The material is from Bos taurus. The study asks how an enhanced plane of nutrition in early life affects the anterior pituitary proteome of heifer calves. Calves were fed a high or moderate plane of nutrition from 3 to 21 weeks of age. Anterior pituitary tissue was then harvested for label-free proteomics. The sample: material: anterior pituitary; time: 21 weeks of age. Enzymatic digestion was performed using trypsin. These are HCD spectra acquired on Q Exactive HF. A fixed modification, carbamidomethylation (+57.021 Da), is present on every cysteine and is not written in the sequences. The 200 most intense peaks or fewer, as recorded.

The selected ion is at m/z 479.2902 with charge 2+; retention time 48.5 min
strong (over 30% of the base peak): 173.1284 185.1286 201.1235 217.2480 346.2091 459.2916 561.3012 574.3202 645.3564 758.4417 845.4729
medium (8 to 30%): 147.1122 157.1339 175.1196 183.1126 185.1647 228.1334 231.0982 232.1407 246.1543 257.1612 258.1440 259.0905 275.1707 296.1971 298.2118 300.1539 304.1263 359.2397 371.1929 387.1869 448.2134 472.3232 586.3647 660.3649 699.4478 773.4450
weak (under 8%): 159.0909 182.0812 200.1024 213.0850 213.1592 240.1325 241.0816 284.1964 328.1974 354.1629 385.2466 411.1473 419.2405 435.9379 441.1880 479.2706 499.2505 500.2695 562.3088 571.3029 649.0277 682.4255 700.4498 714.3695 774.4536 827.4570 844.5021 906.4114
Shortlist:
1) IALVITDGR | 99%
Elemental formula: C42H76N12O13
Calculated mass: 956.5655 Da
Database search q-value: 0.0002
Protein match: Collagen alpha-1(VI) chain (COL6A1, E1BI98)
Residues whose order the peaks leave open: T6-D7
Assignments:
175.1196	y1
232.1407	y2
448.2134	y4
561.3012	y5
660.3649	y6
773.4450	y7
844.5021	y8
185.1286	b2
298.2118	b3
827.4570	y8-NH3
157.1339	a2
284.1964	internal-ALV
387.1869	internal-ITDG
562.3088	y5 iso1
774.4536	y7 iso1
Probably mixed in: ISLADIAQK, 2+, precursor 479.78. Ions: y1 147.1122, b2 201.1235, y2 275.1707, y3 346.2091, b4 385.2466, y4 459.2916, b5 500.2695, y5 574.3202, y6 645.3564, y7 758.4417, y8 845.4729